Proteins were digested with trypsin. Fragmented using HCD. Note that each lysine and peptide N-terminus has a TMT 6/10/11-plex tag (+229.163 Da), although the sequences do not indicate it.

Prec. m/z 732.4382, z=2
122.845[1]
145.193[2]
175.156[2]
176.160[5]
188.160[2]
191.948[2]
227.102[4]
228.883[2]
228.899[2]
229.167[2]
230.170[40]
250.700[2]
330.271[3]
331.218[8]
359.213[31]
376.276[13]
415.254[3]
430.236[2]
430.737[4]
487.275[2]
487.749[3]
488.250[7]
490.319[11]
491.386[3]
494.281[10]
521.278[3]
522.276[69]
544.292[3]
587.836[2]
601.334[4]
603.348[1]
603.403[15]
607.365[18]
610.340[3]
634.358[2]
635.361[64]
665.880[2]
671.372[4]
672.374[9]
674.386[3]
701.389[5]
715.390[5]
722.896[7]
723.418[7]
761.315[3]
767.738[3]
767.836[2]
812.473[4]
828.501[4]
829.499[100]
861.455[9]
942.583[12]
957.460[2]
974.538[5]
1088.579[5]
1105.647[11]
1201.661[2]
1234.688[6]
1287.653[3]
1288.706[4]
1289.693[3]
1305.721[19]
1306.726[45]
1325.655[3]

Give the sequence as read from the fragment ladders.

The precursor at m/z 732.4382, charge 2+, has a neutral mass of 1462.862 Da.

The y series is read from the C-terminus and starts from water plus a proton (19.018):
y1 376.276: +357.258 = K(+229.16)
y2 490.319: +114.043 = N
y3 603.403: +113.084 = L/I
y5 829.499: +226.096 = a gap that could be E + P
y6 942.583: +113.084 = L/I
y7 1105.647: +163.064 = Y
Gap between the last y ion and the whole peptide (MH+): 358.22 = E with the terminal +229.16

b ladder as read from the N-terminus, with a proton (1.007) as the base:
b1 359.213: +358.206 = E with the terminal +229.16
b2 522.276: +163.063 = Y
b3 635.361: +113.085 = L/I
b5 861.455: +226.094 = a gap that could be E + P
b6 974.538: +113.083 = L/I
b7 1088.579: +114.041 = N
Subtract the last b ion from the whole peptide (MH+, less water): 357.28 = K(+229.16)

So far the sequence reads EYL[gap 226.094]LNK, with masses in place of the unread parts. Mass does not tell L from I, so L stands for either.

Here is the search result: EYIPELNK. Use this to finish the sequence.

Gap 226.094 -> PE (226.095)
Peptide mass: 1462.844 Da (calculated).

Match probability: 90%
Fragment ions:
internal-PE: 227.10
cleaved tag: 230.17
a1+: 331.22
b1+: 359.21
y1+: 376.28
y5++: 415.25
y2+: 490.32
a2+: 494.28
b2+: 522.28
y3+: 603.40
a3+: 607.37
b3+: 635.36
prec-H2O++: 723.42
y5-NH3+: 812.47
y5+: 829.50
b5+: 861.46
y6+: 942.58
b6+: 974.54
b7+: 1088.58
y7+: 1105.65